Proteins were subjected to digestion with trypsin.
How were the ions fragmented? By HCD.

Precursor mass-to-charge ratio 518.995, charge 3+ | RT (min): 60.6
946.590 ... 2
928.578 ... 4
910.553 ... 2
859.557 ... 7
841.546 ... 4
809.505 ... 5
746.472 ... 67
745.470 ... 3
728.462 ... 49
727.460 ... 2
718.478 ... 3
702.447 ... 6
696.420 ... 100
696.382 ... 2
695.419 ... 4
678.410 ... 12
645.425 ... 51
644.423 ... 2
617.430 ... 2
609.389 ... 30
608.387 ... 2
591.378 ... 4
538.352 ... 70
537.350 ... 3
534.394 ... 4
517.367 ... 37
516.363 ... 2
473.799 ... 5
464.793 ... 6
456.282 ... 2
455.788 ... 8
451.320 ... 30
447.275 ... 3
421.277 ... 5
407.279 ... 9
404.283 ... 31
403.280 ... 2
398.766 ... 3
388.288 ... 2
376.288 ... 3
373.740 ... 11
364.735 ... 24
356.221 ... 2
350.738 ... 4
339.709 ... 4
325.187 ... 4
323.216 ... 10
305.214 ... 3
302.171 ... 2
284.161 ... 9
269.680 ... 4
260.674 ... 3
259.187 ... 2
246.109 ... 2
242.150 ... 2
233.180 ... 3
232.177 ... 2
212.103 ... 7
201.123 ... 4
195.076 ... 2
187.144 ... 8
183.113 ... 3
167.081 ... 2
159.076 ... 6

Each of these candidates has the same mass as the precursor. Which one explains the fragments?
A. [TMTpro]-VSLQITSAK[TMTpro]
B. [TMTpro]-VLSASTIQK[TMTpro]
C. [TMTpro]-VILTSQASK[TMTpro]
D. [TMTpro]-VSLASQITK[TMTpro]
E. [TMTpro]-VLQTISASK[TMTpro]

Best fit: E
Count the b and y ions that match: 4 for A, 3 for B, 7 for C, 2 for D and 13 for E.

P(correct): 99%
Assigned peaks:
* 159.076 = int. SA
* 183.113 = int. IS-H2O
* 201.123 = int. IS
* 242.150 = int. LQ
* 246.109 = int. SAS
* 260.674 = y2-H2O²⁺
* 269.680 = y2²⁺
* 284.161 = int. TIS-H2O
* 302.171 = int. TIS
* 305.214 = tag ion
* 339.709 = y4-H2O²⁺
* 376.288 = a1
* 404.283 = b1
* 451.320 = y1
* 456.282 = int. LQTI
* 517.367 = b2
* 538.352 = y2
* 591.378 = y3-H2O
* 609.389 = y3
* 617.430 = a3
* 645.425 = b3
* 678.410 = y4-H2O
* 696.420 = y4
* 718.478 = a4
* 728.462 = b4-H2O
* 746.472 = b4
* 809.505 = y5
* 841.546 = b5-H2O
* 859.557 = b5
* 910.553 = y6
* 928.578 = b6-H2O
* 946.590 = b6